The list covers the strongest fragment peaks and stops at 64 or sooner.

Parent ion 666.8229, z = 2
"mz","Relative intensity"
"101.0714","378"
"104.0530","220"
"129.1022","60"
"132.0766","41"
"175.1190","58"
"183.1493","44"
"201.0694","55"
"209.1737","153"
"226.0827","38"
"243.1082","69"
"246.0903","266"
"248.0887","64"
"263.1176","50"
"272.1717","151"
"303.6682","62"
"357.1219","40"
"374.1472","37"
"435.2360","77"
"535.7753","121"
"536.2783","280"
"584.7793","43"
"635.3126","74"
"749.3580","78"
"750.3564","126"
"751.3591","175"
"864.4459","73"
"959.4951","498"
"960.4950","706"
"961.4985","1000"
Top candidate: MNQPINAEYPR (confidence 99%)
PTMs: none
Chemical formula: C57H89N17O18S
Explained intensity: 41%
Cleavages seen: 7 of 10
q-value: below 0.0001
Fragment matches:
175.12	y1
272.17	y2
435.24	y3
635.31	y5
749.36	y6
959.50	y8
246.09	b2
374.15	b3
357.12	b3-NH3
751.36	b7-H2O
101.07	immonium Q
104.05	immonium M

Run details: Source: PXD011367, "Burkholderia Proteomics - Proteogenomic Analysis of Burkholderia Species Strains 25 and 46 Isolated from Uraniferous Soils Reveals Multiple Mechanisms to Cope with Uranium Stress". Source species: Burkholderia sp. H5.7(2011). The sample: strain: SRS-46; genome: SAMN08567954; material: cells; treatment: untreated (no uranium); dose: 0 µM uranium; time: 1 day; medium: 4 M medium with 0.04% yeast extract. enzyme=trypsin. Note that the instrument was Q Exactive.